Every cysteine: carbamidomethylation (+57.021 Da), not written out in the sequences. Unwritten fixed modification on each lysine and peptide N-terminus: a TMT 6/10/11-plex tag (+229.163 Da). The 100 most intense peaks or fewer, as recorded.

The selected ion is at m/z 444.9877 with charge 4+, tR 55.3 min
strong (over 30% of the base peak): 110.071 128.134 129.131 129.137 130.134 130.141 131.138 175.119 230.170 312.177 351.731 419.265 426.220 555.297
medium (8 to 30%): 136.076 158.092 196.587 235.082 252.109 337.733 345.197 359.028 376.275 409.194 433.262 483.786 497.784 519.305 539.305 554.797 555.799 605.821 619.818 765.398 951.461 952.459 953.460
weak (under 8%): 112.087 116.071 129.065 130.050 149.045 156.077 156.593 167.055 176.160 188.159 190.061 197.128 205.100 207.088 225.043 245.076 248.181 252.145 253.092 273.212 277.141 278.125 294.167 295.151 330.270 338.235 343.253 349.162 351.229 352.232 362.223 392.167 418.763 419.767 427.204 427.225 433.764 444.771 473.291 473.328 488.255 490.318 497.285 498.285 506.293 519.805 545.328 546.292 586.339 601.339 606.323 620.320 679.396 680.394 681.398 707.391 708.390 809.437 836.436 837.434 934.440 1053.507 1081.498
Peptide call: N[+0.9840]KYEDEINHR
Reliability: 99%
Modifications: deamidation on N1
Chemical formula: C71[13C]8H123N19[15N]2O25
Precursor mass error: +0.5 ppm
Intensity explained: 68%
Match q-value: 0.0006
Protein's organism: Homo sapiens
Order not fixed by the main ion series: none
Assignments: [(555.297, "b5++"), (129.137, "tag reporter"), (175.119, "y1"), (130.141, "tag reporter"), (131.138, "tag reporter"), (130.134, "tag reporter"), (312.177, "y2"), (230.170, "intact tag"), (129.131, "tag reporter"), (128.134, "tag reporter"), (426.220, "y3"), (351.731, "b2++"), (110.071, "immonium H"), (555.799, "b5++ M+1"), (345.197, "b1"), (433.262, "b3++"), (136.076, "immonium Y"), (409.194, "y3-NH3"), (497.784, "b4++"), (619.818, "b6++"), (158.092, "y1-NH3"), (252.109, "internal NH"), (765.398, "internal KYED"), (539.305, "y4"), (295.151, "y2-NH3"), (498.285, "b4++ M+1"), (352.232, "b2++ M+1"), (433.764, "b3++ M+1"), (112.087, "immonium R-NH3"), (620.320, "b6++ M+1"), (546.292, "b5-H2O++"), (294.167, "y2-H2O"), (156.593, "y2++"), (245.076, "internal ED"), (427.225, "y3 M+1"), (205.100, "y3-NH3++")]

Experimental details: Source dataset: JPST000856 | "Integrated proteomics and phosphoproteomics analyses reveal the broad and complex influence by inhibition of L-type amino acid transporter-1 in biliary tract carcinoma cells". In terms of species, the sample is from Homo sapiens. Recorded for this sample: strain: KKU-213; material: biliary tract cancer cells; extract: whole proteome. Protein cleavage by trypsin. Acquisition was done on Q Exactive.